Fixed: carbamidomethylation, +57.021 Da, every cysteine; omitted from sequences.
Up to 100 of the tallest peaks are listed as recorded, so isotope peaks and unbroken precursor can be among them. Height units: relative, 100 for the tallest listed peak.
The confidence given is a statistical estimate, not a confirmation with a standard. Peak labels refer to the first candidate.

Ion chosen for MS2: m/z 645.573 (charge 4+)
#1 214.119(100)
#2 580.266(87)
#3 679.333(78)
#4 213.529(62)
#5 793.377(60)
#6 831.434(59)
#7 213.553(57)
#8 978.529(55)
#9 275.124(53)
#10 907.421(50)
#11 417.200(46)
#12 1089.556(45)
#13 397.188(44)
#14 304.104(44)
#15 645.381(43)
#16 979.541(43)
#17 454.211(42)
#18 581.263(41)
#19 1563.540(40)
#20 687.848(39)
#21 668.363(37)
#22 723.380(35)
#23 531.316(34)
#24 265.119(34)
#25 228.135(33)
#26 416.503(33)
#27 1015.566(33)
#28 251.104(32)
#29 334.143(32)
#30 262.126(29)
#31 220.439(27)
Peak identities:
| m/z | ion |
|---|---|
| 531.316 | y5 |
| 668.363 | y6 +H |
| 831.434 | y7 +Y |
| 1015.566 | y8 +K(+56.03) |
| 687.848 | y11++ +TEE |
| 723.380 | y12++ +A |
| 275.124 | b2 +HH |
| 417.200 | b4 +AA |
| 580.266 | b5 +Y |
| 679.333 | b6 +V |
| 793.377 | b7 +N |
| 397.188 | b7++ |
| 907.421 | b8 +N |
| 454.211 | b8++ |
| 214.119 | int(VN) |
| 228.135 | int(NL) |
Top hit: HHAAYVNNLNATEEK(+56.03)YHEALAK [0.90]
Calculated monoisotopic mass: 2578.2564 Da
Backbone bonds with an ion: 12 of 21
From protein: Superoxide dismutase [Mn], mitochondrial (Sod2, P09671)
Residues: 54-75
Precursor neutral mass: 2578.263 Da
Residues whose order the peaks leave open: L9-N10, T12-E14, E18-K22

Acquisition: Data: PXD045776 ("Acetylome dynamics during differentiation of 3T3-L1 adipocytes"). Species of origin: Mus musculus. The digestion used trypsin. The instrument in this experiment was Q Exactive HF.